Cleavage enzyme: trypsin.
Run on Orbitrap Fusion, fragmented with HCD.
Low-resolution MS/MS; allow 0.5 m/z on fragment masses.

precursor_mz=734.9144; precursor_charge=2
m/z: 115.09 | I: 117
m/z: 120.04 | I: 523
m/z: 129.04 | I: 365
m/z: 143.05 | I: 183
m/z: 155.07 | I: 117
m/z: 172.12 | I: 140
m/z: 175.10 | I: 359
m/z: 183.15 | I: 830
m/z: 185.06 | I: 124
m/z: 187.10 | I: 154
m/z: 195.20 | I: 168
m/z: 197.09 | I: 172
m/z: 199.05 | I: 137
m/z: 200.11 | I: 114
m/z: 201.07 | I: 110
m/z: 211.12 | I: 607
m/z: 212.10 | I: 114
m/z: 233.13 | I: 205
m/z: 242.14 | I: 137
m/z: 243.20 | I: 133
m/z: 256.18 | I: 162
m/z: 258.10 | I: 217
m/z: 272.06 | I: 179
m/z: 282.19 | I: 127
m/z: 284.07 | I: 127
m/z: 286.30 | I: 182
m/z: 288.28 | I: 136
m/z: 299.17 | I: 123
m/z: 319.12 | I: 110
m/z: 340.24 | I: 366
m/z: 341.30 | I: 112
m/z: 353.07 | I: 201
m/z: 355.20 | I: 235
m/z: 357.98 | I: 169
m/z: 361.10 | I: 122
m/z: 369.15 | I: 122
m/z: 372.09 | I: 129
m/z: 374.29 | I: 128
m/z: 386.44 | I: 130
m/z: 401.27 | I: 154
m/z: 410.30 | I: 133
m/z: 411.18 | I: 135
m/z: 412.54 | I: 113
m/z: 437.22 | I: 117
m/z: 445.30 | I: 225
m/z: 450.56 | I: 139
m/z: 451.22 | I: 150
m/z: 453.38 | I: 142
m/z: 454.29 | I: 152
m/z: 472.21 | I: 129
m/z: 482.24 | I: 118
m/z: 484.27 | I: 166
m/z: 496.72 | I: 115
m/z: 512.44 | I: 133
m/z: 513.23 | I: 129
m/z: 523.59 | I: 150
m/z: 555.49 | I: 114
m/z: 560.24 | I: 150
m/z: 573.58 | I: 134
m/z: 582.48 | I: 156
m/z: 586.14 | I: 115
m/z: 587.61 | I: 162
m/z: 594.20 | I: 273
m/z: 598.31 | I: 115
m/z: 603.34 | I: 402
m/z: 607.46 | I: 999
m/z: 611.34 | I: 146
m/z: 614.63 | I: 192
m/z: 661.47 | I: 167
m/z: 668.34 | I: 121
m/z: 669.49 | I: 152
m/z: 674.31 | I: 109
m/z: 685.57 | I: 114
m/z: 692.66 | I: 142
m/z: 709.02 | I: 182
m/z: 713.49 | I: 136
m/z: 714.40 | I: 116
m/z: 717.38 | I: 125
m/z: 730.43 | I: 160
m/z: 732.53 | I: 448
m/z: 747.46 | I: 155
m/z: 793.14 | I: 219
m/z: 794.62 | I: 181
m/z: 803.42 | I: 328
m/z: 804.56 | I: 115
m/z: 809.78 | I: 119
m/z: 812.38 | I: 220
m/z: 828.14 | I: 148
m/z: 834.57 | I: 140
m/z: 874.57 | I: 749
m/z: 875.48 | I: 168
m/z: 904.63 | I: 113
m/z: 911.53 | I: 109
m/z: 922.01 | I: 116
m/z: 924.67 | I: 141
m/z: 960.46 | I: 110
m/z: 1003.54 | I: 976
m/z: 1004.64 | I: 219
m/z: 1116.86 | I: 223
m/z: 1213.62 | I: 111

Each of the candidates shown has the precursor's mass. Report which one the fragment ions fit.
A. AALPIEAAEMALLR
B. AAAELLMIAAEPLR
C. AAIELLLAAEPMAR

A, i.e. AALPIEAAEMALLR. The counts of b and y ions that match are 15 for A, 4 for B and 8 for C.

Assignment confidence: near certain, 99%
What each peak is: 175.10 [y1 +R], 288.28 [y2 +L], 401.27 [y3 +L], 472.21 [y4 +A], 603.34 [y5 +M], 732.53 [y6 +E], 803.42 [y7 +A], 874.57 [y8 +A], 1003.54 [y9 +E], 1213.62 [y11 +PI], 607.46 [y11^2], 143.05 [b2 +AA], 256.18 [b3 +L], 353.07 [b4 +P], 454.29 [y4-18], 115.09 [a2], 804.56 [y7 13C], 875.48 [y8 13C], 1004.64 [y9 13C]